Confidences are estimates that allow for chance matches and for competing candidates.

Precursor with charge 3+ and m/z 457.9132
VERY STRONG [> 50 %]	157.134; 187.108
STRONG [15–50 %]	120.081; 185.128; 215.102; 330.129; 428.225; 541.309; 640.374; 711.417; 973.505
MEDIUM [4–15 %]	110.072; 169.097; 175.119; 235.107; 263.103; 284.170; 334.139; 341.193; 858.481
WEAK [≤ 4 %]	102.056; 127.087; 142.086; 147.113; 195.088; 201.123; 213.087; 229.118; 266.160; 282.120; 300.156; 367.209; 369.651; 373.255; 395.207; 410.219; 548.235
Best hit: ALDVDFAVLSGHK
How sure: 0.99
Formula: C62H98N16O19 | Theoretical neutral mass: 1370.7194 Da | Share of listed intensity explained: 93% | Cleavages seen: 11 of 12 | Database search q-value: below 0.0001
Fragment annotation: {"immonium H": 110.07, "immonium F": 120.08, "y1+": 147.11, "a2+": 157.13, "b2+": 185.13, "internal-DV-CO": 187.11, "internal-GH": 195.09, "internal-LS": 201.12, "internal-DV": 215.10, "internal-LD": 229.12, "internal-DF-CO": 235.11, "internal-DF": 263.10, "y2-H2O+": 266.16, "internal-SGH": 282.12, "y2+": 284.17, "b3+": 300.16, "internal-DVD": 330.13, "internal-DFA": 334.14, "y3+": 341.19, "y4-H2O+": 410.22, "y4+": 428.23, "y5+": 541.31, "y6+": 640.37, "y7+": 711.42, "y8+": 858.48, "y9+": 973.51}

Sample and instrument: Biological source: Microbacterium sp. Recorded for this sample: strain: HG3. Protein digestion was performed with trypsin. Measured on Q Exactive HF.